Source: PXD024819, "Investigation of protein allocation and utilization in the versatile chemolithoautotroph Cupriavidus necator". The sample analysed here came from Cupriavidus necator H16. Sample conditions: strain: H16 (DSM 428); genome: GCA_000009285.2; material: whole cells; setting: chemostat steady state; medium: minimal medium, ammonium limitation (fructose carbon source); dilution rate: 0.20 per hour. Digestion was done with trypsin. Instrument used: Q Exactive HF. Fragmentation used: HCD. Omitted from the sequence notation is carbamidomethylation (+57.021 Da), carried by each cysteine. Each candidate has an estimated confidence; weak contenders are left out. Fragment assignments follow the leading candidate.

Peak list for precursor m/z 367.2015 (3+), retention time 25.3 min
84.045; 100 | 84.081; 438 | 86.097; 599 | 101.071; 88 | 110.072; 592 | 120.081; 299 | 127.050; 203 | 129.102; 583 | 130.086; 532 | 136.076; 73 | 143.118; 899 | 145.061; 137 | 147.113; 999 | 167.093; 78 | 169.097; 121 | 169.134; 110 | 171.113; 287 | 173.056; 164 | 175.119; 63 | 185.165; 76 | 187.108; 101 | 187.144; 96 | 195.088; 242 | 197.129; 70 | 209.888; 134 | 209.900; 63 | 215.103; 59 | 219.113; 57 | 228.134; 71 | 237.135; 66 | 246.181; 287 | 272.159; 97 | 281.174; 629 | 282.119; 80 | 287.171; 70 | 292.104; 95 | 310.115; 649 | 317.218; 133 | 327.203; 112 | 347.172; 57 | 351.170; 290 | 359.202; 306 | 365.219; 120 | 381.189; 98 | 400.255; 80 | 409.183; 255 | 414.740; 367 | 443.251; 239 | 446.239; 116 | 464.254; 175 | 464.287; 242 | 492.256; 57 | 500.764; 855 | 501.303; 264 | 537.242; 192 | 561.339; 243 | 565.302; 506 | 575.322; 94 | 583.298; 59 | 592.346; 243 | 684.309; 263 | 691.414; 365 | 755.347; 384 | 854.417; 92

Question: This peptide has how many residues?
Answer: 10 residues in total.

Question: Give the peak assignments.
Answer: 147.11: y1 +K, 246.18: y2 +V, 317.22: y3 +A, 464.29: y4 +F, 592.35: y5 +Q, 691.41: y6 +V, 414.74: y7++ +H, 443.25: y8++ +G, 500.76: y9++ +D, 215.10: b2 +VD, 409.18: b4 +GH, 854.42: b8, 129.10: y1-H2O, 130.09: y1-NH3, 575.32: y5-NH3, 492.26: y9-NH3++, 187.11: a2, 381.19: a4, 310.12: int(DGH), 347.17: int(QFA), 446.24: int(VQFA), 84.05: Imm-Q-NH3, 84.08: Imm-K-NH3, 101.07: Imm-Q, 110.07: Imm-H, 120.08: Imm-F

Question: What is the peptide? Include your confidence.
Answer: VDGHVQFAVK (99%)

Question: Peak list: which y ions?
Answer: y1, y2, y3, y4, y5, y6, y7, y8 and y9.